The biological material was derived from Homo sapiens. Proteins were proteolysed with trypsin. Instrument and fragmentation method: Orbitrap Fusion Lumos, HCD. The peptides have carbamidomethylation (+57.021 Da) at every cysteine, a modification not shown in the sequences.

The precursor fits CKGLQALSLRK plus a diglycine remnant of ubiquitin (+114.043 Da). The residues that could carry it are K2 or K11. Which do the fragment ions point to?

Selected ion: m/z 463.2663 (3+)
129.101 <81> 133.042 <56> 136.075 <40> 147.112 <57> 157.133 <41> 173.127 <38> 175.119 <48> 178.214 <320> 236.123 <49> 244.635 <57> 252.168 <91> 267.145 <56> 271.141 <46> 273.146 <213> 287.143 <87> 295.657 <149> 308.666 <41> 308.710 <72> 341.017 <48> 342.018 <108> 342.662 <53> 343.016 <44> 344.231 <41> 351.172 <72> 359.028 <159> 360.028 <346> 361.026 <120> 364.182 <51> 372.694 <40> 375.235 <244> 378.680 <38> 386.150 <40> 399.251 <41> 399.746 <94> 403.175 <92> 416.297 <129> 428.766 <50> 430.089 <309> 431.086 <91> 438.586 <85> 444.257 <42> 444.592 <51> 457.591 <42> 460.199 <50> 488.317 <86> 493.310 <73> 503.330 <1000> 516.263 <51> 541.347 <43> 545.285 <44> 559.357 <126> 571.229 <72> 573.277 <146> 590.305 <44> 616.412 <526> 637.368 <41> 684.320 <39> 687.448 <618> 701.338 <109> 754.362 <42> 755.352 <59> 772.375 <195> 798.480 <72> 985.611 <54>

The modification is assigned to K2: CK[GG]GLQALSLRK. y4+ at 503.330, y5+ at 616.412 and y6+ at 687.448 will fit K2 but will not fit K11.

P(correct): 99%
Matched peaks: y1-H2O+ (129.101); a1+ (133.042); y1+ (147.112); y4++ (252.168); b4++ (287.143); y5++ (308.710); b5-NH3++ (342.662); y6++ (344.231); b5++ (351.172); b2-NH3+ (386.150); y7-H2O++ (399.251); y7-NH3++ (399.746); b2+ (403.175); y3+ (416.297); parent-NH3+++ (457.591); b3+ (460.199); y9++ (493.310); y4+ (503.330); a4+ (545.285); b4+ (573.277); y5+ (616.412); y6+ (687.448); b5+ (701.338); b6-H2O+ (754.362); b6-NH3+ (755.352); b6+ (772.375); y7-NH3+ (798.480); y9+ (985.611)